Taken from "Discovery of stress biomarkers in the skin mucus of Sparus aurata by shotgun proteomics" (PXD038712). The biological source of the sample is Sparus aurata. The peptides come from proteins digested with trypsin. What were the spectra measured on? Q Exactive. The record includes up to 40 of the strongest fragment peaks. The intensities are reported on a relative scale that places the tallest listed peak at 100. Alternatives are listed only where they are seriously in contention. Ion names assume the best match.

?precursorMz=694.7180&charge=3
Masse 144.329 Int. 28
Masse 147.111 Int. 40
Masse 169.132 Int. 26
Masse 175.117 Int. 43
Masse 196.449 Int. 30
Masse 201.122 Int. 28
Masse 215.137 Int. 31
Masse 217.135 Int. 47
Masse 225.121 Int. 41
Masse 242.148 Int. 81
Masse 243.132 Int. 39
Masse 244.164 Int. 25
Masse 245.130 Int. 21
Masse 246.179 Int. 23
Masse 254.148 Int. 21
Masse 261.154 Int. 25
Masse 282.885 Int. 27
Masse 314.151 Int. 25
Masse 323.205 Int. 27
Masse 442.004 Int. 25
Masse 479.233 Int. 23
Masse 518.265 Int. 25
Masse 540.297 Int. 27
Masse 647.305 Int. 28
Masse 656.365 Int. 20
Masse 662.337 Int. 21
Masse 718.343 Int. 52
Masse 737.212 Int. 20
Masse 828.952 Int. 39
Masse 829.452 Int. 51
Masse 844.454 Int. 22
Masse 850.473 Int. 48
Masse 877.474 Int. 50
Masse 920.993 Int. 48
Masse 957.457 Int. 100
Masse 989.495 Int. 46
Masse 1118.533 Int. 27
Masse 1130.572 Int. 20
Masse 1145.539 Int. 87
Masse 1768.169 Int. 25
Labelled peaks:
  147.111 y1 +K
  261.154 y2 +N
  656.365 y6
  850.473 y8 +PP
  828.952 y16^2
  877.474 y17^2 +P
  920.993 y18^2 +S
  242.148 b2 +IQ
  225.121 b2-17
  323.205 internal PPK
  829.452 y16^2 isotope
Best match: IQSPPPKPNVSSPPPNLANK
Confidence: strong, 90%
Chemical formula: C93H152N26O28
Monoisotopic mass: 2081.1269 Da
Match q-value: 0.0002
Source protein: Splicing factor proline/glutamine-rich (sfpq, A0A671YVS8)
Taxon: Sparus aurata
Residues whose order the peaks leave open: I1-Q2, P5-S12, P15-A18
Likely also present: ASLEGTLAETQNR, 2+, precursor 695.36. Ions: y1 175.117, y4 518.265, y5 647.305, y6 718.343, y9 989.495, y10 1118.533